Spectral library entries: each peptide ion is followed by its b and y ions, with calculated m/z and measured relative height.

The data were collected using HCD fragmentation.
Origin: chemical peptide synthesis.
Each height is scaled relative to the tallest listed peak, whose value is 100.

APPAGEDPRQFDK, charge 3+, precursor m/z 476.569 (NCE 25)
147.11 2 y(1)
169.10 15 b(2)
262.14 1 y(2)
266.15 1 b(3)
337.19 1 b(4)
395.71 74 y(6)^2
409.21 1 y(3)
453.23 5 y(7)^2
523.25 1 b(6)
546.26 3 y(9)^2
581.78 4 y(10)^2
630.30 100 y(11)^2
638.28 10 b(7)
678.83 2 y(12)^2
790.42 9 y(6)
905.45 1 y(7)
1091.51 1 y(9)
1162.55 1 y(10)

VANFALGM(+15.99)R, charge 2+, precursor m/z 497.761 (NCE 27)
171.11 49 b(2)
175.12 7 y(1)
246.63 1 y(4)^2
282.15 1 y(5)^2
285.16 42 b(3)
322.15 2 y(2)
355.69 4 y(6)^2
379.18 50 y(3)
412.71 10 y(7)^2
432.22 10 b(4)
492.26 66 y(4)
503.26 8 b(5)
563.30 100 y(5)
616.35 2 b(6)
710.37 48 y(6)
824.41 74 y(7)
895.45 29 y(8)

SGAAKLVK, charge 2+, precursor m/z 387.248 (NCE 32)
145.06 100 b(2)
147.11 89 y(1)
216.10 48 b(3)
244.18 2 y(4)^2
246.18 29 y(2)
279.70 14 y(5)^2
287.14 24 b(4)
314.19 1 b(7)^2
315.22 37 y(6)^2
343.73 71 y(7)^2
359.27 33 y(3)
415.23 15 b(5)
487.36 32 y(4)
528.31 42 b(6)
558.40 62 y(5)
627.38 14 b(7)
629.43 39 y(6)
686.46 34 y(7)

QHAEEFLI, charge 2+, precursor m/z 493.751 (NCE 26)
132.10 57 y(1)
245.19 17 y(2)
371.66 5 b(6)^2
595.25 20 b(5)
742.32 100 b(6)
855.40 42 b(7)